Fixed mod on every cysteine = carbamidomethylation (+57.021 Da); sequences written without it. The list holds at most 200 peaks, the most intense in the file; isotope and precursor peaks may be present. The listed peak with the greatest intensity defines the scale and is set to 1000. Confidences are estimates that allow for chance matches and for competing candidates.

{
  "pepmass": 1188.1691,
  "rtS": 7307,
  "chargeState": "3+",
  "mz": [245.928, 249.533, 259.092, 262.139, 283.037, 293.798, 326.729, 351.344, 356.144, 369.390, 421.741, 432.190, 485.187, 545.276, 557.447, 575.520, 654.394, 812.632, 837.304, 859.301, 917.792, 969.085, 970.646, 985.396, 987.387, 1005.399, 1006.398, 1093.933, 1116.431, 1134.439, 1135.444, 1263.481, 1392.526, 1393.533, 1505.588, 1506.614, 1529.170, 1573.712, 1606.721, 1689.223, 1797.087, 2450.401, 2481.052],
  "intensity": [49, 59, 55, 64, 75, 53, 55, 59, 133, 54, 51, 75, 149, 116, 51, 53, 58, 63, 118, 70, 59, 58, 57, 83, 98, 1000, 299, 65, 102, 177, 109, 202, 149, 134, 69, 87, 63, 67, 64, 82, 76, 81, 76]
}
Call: LSMNVGLDEQIEDEPEEELEEEPAEDDSEDK - 90%
Elemental formula: C145H224N34O68S
Calculated mass: 3561.4836 Da
Intensity explained: 65%
Stretches of unproven order: L1-V5, G6-E14, P15-L19, P23-A24, E25-E29, D30-K31
Assignments: 1005.399 (y(9)) | 1006.398 (y(9) M+1) | 1263.481 (y(11)) | 1134.439 (y(10)) | 485.187 (int(EPEE)) | 1392.526 (y(12)) | 1393.533 (y(12) M+1) | 356.144 (int(EPE)) | 837.304 (y(7)) | 545.276 (b(5)) | 1135.444 (y(10) M+1) | 1116.431 (y(10)-H2O) | 987.387 (y(9)-H2O) | 432.190 (int(SMNV)) | 1573.712 (b(14)) | 262.139 (y(2)) | 259.092 (int(EE))

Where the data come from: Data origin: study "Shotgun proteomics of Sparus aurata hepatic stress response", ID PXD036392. Source organism: Sparus aurata. Conditions of this sample: material: liver; trial: net handling; time: 45 days. The sample was digested using trypsin. The data come from Q Exactive.